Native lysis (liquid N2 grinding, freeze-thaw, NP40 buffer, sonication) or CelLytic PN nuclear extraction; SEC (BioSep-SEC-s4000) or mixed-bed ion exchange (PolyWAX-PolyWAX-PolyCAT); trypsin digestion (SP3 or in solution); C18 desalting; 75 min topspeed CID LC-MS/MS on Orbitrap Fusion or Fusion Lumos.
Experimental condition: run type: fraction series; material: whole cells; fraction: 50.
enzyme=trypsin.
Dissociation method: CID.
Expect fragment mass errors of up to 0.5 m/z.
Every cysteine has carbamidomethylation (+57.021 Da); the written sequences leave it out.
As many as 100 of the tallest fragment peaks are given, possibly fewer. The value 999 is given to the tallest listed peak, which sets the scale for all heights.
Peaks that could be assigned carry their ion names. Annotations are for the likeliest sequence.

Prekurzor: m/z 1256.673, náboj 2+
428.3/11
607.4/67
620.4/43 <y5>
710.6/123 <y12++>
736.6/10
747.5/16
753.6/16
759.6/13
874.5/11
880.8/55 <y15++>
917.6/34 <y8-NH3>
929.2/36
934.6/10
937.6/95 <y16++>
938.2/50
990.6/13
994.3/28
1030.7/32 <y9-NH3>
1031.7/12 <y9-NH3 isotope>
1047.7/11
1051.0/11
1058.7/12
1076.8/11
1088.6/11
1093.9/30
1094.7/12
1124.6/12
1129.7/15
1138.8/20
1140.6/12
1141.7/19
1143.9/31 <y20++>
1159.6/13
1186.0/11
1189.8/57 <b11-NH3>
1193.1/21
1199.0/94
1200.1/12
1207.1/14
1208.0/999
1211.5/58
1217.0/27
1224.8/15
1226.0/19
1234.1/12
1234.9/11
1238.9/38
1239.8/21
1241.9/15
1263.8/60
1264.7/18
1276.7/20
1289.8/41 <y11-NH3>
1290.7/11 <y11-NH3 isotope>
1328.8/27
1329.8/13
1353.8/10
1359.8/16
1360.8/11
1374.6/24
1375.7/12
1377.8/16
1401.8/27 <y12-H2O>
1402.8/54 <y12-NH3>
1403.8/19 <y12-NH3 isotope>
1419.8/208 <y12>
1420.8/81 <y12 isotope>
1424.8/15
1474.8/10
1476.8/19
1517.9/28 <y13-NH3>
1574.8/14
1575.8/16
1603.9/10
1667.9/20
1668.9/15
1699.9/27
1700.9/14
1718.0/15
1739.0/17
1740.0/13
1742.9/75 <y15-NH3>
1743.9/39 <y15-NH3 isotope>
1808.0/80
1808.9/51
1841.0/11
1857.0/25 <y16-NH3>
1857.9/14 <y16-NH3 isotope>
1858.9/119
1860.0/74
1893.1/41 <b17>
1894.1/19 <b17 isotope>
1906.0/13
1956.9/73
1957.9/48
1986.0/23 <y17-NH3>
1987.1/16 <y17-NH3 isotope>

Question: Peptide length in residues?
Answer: Number of residues: 22.

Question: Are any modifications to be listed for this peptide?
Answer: The answer is no.

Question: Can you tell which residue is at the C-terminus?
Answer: That is arginine (R).

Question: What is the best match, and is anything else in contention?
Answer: IIVAIENPQDICVLSARPYGQR
Estimated confidence: very high

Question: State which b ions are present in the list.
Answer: b17.

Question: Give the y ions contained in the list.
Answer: y5, y12, y15, y16 and y20.

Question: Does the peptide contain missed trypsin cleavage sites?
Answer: It has none.

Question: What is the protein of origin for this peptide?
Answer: Small ribosomal subunit protein uS2 (CHLREDRAFT_126059, A8IB25), residues 59 to 80.